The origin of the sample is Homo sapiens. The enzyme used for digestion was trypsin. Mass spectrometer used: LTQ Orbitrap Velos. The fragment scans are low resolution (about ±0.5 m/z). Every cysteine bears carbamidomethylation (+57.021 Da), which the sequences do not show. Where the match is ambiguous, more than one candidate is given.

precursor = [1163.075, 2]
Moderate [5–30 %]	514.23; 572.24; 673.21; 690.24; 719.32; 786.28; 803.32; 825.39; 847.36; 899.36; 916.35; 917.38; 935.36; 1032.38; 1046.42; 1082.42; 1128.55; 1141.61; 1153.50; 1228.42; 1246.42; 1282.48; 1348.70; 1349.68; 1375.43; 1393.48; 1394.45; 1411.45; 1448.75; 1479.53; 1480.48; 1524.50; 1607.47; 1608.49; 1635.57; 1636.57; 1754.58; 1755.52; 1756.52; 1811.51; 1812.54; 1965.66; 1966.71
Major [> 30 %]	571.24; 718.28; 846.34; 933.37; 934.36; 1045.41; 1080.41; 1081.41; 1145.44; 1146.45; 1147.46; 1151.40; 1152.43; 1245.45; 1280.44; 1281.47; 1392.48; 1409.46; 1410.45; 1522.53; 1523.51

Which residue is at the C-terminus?
Arginine, symbol R.

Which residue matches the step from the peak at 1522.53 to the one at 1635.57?
It works out to 113.04, which fits leucine or isoleucine (L/I) (residue mass 113.08).

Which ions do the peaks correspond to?
514.23  y4
571.24  y5
572.24  y5 13C
673.21  b6-NH3
690.24  b6
718.28  y6
719.32  y6 13C
786.28  b7-NH3
803.32  b7
846.34  y7
847.36  y7 13C
899.36  b8-NH3
916.35  b8
917.38  b8 13C
933.37  y8
934.36  y8 13C
1045.41  b9
1046.42  b9 13C
1080.41  y9
1081.41  y9 13C
1151.40  y10
1152.43  y10 13C
1228.42  b11-NH3
1245.45  b11
1246.42  b11 13C
1280.44  y11
1281.47  y11 13C
1375.43  b12-NH3
1392.48  b12
1393.48  b12 13C
1409.46  y12
1410.45  y12 13C
1479.53  b13
1480.48  b13 13C
1522.53  y13
1523.51  y13 13C
1607.47  b14
1608.49  b14 13C
1635.57  y14
1636.57  y14 13C
1754.58  b15
1755.52  b15 13C

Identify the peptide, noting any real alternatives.
PYVSNELLEEAFSQFGPIER (98%)

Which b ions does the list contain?
b6, b7, b8, b9, b11, b12, b13, b14 and b15.